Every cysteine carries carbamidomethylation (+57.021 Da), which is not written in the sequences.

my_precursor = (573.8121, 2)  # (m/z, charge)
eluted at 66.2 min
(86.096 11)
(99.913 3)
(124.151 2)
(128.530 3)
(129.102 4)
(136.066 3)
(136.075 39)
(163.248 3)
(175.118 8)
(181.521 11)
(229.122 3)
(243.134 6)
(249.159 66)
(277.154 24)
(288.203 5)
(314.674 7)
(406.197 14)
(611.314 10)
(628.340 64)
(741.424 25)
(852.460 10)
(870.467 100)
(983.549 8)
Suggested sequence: YIELPNELR (99%)
Elemental formula: C52H83N13O16
Explained intensity: 93%
Bond coverage: 6 of 8
Species: Toxoplasma gondii
Observed mass: 1145.610 Da
Fragment annotation: 86.096 imm. L/I, 136.075 imm. Y, 175.118 y1, 243.134 internal IE, 249.159 a2, 277.154 b2, 288.203 y2, 314.674 y5++, 406.197 b3, 611.314 y5-NH3, 628.340 y5, 741.424 y6, 852.460 y7-H2O, 870.467 y7, 983.549 y8

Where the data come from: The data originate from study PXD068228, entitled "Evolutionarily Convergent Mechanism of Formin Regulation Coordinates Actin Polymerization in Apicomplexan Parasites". Source organism: Toxoplasma gondii ME49. The sample: strain: ME49; extract: in-gel tryptic digest. Proteolytic enzyme: trypsin. MS instrument: Orbitrap Eclipse.